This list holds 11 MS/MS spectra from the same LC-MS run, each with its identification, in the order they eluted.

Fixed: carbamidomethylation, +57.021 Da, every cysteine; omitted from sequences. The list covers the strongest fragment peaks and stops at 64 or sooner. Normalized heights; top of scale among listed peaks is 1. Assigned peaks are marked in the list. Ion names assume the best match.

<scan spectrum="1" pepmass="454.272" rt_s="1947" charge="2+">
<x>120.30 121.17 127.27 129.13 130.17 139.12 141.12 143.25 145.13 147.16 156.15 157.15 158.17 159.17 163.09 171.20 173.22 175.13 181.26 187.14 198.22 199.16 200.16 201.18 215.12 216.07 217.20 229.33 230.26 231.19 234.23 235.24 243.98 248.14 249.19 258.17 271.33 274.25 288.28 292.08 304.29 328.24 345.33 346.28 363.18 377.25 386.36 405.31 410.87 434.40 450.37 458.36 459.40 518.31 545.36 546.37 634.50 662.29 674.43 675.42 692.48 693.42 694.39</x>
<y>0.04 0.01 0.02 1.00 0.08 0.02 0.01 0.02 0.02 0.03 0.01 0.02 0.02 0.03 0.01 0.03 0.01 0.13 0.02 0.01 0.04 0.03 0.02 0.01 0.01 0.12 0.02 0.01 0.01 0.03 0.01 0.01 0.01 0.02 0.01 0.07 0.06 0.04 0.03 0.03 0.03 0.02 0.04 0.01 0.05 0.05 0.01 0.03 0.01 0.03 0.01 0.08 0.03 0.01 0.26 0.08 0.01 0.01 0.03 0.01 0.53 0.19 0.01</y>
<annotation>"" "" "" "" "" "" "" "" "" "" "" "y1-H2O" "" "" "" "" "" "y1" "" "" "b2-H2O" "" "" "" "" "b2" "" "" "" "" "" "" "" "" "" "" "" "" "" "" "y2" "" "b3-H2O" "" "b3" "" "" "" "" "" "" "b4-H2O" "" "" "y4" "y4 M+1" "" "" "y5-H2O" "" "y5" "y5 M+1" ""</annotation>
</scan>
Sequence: KSFLKER, very likely

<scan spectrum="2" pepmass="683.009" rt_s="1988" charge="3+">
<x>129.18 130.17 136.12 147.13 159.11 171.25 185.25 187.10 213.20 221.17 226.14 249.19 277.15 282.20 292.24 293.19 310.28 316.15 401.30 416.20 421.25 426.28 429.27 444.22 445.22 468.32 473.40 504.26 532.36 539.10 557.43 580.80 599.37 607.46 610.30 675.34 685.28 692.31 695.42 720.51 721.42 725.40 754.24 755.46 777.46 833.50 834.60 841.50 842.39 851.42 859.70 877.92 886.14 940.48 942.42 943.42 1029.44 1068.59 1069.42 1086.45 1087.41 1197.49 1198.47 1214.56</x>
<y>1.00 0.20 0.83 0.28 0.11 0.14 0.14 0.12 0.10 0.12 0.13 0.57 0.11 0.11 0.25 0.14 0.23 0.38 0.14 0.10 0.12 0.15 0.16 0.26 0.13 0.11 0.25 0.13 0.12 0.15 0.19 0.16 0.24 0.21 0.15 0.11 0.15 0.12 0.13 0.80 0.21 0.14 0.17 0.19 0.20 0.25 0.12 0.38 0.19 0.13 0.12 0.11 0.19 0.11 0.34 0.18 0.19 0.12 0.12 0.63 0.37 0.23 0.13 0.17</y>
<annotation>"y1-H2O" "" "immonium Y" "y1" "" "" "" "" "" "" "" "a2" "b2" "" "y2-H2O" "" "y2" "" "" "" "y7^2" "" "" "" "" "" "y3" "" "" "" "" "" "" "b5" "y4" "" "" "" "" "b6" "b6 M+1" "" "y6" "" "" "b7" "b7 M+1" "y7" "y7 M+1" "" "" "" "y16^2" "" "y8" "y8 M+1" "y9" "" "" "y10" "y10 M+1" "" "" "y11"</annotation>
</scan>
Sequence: IYKSDLIQGSTSGSHYYK, near certain

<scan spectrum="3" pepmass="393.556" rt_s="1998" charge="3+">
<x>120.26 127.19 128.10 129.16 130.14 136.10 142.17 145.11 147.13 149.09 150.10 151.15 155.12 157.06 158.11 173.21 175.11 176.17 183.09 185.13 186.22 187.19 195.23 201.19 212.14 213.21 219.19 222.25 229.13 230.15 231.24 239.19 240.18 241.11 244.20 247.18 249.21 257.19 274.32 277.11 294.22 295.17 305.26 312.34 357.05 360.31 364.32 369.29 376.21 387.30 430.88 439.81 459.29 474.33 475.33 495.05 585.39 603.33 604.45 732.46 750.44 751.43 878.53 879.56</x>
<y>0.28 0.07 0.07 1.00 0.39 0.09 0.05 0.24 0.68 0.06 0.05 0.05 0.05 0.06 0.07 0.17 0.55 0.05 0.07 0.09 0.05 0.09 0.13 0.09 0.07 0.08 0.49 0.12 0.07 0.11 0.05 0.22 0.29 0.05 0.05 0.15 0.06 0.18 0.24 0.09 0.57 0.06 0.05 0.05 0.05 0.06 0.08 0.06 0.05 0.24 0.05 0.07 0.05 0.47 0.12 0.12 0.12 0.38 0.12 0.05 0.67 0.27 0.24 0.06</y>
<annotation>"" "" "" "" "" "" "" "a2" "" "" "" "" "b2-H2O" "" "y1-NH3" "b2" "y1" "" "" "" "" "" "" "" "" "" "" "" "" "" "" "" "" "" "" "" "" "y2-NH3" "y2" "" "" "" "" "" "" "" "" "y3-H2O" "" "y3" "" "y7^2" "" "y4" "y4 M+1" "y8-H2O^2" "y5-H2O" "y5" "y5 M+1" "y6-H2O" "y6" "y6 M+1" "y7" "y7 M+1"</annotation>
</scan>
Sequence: ATQKFESLVR, near certain

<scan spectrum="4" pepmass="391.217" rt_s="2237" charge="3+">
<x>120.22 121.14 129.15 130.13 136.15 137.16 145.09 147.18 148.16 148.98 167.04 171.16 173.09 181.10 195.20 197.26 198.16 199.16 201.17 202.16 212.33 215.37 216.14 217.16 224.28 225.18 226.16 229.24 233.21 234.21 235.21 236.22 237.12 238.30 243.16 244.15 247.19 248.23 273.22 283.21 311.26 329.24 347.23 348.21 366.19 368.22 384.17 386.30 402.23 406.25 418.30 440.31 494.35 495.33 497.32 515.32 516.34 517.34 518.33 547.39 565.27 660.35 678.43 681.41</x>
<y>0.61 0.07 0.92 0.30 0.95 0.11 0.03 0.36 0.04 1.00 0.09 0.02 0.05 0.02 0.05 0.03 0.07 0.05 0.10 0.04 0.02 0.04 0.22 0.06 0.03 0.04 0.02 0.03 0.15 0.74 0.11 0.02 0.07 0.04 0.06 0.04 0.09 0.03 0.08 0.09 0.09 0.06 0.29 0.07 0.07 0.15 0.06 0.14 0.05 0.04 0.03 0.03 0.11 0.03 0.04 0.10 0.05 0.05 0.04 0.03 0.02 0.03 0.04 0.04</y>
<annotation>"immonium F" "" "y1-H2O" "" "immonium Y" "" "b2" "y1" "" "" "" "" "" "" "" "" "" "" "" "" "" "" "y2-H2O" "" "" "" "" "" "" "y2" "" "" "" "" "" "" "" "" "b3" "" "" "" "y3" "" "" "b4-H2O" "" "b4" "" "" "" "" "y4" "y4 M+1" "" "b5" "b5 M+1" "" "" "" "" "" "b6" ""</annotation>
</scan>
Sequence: GSKIEYFLSK, near certain

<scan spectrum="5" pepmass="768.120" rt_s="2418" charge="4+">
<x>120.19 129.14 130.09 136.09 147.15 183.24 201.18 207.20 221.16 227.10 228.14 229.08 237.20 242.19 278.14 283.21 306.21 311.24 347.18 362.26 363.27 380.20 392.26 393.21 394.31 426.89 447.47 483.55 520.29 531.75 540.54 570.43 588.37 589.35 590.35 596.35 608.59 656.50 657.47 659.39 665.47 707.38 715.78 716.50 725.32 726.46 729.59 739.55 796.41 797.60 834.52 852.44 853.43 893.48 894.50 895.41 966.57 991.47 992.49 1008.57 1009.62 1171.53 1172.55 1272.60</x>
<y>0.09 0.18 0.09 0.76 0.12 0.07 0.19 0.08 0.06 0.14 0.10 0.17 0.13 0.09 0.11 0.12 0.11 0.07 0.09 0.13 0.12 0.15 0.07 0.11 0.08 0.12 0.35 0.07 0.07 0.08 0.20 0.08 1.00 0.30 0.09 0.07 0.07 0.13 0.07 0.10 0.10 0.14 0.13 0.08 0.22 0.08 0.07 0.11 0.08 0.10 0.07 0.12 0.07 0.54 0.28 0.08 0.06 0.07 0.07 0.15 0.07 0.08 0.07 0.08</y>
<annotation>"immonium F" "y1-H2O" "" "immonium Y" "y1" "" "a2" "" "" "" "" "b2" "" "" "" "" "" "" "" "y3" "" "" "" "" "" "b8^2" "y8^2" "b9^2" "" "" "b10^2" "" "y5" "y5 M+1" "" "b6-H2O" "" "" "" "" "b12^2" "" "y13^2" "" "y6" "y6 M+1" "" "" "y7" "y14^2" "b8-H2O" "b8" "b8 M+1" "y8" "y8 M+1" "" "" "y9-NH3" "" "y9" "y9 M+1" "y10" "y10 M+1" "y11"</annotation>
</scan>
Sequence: IDGSKLTHLNYSFYGTTYDPAHPENTK, near certain

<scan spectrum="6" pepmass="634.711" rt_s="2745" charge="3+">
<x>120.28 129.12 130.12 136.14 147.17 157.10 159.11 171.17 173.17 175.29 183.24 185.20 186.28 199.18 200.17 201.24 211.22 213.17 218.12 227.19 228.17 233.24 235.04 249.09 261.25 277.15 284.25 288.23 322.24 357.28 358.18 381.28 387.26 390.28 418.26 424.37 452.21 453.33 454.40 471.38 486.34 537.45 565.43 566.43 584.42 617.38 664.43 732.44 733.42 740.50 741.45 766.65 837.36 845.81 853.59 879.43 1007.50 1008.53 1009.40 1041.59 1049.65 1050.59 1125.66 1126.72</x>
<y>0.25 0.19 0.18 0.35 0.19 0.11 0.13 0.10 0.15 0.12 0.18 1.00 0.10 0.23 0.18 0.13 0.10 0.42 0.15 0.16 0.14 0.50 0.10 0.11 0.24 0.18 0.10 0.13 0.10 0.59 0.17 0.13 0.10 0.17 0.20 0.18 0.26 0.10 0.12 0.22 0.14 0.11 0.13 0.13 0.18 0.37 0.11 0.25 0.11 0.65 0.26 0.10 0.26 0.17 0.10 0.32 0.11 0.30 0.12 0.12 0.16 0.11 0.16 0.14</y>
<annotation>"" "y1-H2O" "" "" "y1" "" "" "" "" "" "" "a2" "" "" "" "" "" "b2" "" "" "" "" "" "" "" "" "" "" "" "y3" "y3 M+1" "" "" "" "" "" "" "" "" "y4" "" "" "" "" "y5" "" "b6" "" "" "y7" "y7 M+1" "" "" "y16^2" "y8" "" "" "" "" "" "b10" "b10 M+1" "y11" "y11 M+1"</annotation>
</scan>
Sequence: IVTVNHISNALGVINPIK, near certain

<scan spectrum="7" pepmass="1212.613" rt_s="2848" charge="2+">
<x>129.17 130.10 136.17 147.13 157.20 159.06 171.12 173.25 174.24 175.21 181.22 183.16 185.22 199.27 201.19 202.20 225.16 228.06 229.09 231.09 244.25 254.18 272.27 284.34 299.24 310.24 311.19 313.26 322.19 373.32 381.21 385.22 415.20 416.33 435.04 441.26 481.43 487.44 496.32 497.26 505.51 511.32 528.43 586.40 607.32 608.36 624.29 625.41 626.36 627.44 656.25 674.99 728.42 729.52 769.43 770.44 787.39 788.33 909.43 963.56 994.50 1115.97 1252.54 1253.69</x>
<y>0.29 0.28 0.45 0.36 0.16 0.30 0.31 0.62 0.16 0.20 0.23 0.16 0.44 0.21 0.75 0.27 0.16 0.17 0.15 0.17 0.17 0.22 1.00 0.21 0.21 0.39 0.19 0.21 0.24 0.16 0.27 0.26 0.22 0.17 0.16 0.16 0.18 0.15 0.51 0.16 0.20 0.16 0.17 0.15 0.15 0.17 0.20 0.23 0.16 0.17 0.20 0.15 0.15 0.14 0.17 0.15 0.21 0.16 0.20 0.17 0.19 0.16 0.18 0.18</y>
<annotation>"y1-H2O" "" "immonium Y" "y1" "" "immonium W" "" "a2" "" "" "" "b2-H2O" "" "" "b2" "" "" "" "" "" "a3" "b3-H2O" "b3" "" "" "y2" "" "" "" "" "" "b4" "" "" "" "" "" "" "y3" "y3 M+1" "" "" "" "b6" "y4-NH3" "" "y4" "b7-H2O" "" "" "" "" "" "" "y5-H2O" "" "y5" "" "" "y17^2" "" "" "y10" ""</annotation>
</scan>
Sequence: TVALNSGILTSDHSGAIYQWYK, near certain

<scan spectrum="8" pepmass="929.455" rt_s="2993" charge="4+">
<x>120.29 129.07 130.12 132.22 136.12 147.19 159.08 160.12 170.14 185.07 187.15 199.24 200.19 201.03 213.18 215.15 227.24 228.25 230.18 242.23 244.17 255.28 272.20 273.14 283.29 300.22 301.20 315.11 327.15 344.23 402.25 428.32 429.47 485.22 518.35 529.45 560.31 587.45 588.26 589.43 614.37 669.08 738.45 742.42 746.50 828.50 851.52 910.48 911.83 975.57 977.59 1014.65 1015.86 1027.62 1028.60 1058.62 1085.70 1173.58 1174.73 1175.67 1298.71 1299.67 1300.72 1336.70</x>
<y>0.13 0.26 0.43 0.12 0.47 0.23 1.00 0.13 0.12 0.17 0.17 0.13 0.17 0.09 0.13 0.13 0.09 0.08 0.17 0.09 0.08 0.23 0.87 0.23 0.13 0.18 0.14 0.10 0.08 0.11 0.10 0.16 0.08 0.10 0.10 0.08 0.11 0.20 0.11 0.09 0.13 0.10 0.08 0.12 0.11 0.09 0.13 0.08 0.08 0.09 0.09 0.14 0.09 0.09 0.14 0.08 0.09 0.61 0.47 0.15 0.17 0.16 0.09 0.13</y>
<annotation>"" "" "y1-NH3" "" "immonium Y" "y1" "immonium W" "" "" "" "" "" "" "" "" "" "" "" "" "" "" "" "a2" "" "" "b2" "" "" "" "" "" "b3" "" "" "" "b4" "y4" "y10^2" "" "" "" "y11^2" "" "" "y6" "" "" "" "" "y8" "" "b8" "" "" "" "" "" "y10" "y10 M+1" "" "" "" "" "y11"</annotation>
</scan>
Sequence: WIQTNWANTQIKDFTGNSSWYPTTQADKWVK, very likely

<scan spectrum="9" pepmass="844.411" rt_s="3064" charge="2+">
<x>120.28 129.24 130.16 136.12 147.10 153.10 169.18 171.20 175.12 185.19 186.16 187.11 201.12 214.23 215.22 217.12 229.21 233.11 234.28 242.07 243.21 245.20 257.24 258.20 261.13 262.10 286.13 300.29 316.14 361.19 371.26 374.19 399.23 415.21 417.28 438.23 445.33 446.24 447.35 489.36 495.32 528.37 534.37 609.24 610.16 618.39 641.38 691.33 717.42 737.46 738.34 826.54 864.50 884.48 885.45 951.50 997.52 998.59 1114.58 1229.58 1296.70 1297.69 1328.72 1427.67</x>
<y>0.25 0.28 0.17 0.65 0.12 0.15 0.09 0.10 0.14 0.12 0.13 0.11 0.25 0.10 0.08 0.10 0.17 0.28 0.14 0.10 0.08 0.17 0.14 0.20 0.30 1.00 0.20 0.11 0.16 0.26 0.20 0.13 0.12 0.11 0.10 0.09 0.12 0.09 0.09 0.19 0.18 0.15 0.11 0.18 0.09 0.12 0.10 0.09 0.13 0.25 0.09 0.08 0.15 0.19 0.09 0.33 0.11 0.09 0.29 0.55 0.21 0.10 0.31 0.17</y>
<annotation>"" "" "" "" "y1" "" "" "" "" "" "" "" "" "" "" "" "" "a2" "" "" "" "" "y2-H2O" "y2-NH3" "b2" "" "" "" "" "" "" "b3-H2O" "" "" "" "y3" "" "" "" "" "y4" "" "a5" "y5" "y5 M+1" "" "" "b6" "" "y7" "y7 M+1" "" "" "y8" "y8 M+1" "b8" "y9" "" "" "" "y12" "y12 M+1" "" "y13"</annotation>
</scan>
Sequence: YPMGLELFGANGYQK, near certain

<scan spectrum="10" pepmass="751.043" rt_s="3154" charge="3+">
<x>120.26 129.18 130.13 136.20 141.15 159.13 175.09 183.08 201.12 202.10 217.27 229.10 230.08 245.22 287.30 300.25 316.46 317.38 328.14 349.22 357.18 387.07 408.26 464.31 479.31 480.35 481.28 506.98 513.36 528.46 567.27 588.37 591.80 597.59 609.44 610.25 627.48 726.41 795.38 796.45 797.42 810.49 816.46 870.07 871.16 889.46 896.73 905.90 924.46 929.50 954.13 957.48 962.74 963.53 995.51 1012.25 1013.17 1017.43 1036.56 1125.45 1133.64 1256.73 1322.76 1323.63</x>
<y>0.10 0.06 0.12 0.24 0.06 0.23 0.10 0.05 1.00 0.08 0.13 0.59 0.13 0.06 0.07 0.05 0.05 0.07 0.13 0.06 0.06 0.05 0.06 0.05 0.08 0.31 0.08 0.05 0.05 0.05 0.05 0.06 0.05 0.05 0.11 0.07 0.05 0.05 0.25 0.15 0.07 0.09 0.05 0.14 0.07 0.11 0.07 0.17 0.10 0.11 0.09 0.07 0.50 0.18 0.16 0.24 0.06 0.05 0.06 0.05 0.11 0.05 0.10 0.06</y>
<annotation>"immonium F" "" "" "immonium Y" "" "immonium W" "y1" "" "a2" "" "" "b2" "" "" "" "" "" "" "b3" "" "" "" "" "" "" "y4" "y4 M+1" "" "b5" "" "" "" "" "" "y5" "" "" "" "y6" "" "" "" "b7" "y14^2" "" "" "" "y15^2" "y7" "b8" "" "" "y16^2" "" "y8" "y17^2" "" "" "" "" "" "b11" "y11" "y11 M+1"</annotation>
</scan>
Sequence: DLVNAFRLPTEAEWEYAAR, near certain

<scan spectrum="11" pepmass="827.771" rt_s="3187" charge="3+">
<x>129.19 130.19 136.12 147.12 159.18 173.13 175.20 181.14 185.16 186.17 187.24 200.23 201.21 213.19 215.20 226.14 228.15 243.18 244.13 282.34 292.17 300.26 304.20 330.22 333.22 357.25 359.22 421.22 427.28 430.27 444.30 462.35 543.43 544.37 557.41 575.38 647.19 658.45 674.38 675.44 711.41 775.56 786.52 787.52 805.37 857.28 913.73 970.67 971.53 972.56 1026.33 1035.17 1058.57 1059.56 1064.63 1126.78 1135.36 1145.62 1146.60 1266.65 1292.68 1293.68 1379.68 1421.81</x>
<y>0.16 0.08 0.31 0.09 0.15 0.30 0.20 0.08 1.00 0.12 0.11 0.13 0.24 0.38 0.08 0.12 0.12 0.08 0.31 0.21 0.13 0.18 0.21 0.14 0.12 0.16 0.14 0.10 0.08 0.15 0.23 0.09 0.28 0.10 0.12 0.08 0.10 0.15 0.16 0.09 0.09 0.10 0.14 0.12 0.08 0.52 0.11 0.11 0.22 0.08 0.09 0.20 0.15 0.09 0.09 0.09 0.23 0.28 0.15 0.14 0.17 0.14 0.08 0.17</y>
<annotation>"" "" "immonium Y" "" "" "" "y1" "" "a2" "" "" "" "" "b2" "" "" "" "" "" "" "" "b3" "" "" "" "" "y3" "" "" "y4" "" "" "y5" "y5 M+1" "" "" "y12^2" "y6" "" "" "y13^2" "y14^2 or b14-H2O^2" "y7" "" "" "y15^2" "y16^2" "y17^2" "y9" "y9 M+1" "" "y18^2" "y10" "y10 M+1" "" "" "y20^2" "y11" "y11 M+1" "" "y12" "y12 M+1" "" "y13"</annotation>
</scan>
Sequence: VISLENIYQEFSSGKQDIAAIR, near certain

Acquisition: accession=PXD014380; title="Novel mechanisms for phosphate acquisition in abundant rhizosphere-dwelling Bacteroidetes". The analysed material came from Flavobacterium sp. 316. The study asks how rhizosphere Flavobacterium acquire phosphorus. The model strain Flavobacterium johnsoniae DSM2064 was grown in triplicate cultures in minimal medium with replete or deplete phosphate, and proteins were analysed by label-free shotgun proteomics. Conditions of this sample: strain: DSM2064 (UW101); treatment: phosphate replete; dose: 1.4 mM KH2PO4; medium: Minimal A medium with glucose. Proteins were digested with trypsin. Instrument: Orbitrap Fusion ETD. Fragment tolerance: 0.5 m/z.